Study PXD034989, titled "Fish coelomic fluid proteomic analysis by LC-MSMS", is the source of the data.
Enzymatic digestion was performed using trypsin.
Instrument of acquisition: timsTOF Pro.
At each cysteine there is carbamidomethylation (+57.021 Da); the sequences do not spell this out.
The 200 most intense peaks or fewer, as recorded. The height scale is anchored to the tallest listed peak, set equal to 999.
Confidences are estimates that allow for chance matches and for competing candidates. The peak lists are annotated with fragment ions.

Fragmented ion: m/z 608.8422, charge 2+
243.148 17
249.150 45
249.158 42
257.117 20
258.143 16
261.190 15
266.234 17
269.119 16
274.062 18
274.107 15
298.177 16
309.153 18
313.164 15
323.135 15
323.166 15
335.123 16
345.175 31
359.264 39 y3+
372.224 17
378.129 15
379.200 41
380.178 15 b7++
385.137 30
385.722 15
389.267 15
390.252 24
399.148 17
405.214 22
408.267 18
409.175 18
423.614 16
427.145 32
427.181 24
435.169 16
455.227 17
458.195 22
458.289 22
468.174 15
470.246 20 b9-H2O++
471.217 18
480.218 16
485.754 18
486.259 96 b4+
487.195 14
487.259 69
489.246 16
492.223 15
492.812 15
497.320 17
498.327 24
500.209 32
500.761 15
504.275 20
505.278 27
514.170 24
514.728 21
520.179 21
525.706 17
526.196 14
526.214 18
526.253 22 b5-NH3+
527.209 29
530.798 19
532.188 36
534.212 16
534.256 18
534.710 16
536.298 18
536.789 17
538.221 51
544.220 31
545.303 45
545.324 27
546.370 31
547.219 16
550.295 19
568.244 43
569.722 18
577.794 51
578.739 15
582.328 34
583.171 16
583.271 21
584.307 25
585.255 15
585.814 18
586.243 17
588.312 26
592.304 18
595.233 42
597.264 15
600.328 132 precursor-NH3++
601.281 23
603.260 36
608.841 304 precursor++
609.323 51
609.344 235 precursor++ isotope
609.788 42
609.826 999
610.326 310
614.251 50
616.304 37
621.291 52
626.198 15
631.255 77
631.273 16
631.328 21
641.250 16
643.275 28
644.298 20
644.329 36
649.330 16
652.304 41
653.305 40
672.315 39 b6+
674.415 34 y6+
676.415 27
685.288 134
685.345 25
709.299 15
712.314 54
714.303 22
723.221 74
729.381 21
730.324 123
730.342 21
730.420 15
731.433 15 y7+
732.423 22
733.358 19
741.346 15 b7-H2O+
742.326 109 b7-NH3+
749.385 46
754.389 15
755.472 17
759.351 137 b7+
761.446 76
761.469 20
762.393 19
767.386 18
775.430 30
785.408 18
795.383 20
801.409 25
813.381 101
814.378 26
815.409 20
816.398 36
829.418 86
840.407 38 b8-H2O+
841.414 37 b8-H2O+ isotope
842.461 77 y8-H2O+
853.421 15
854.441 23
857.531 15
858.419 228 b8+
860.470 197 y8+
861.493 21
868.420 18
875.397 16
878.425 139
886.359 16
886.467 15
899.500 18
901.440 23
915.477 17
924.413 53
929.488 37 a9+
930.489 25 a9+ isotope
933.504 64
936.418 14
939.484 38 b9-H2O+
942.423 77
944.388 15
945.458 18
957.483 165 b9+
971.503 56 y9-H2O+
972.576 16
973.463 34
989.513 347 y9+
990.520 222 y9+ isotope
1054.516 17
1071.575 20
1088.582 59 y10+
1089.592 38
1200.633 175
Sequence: KVEEGESVVLK [0.99]
Mods: none | Chemical formula: C53H93N13O19 | Monoisotopic mass: 1215.6711 Da | Error: -1.0 ppm | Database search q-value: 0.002 | Order not shown by the fragments: L10-K11
Probable co-eluting peptide: ERGDSVISTVR (2+, m/z 609.83): b4+ at 458.195 | b6+ at 644.298 | y7+ at 761.446 | y9+ at 933.504 | b9+ at 945.458 | y10+ at 1089.592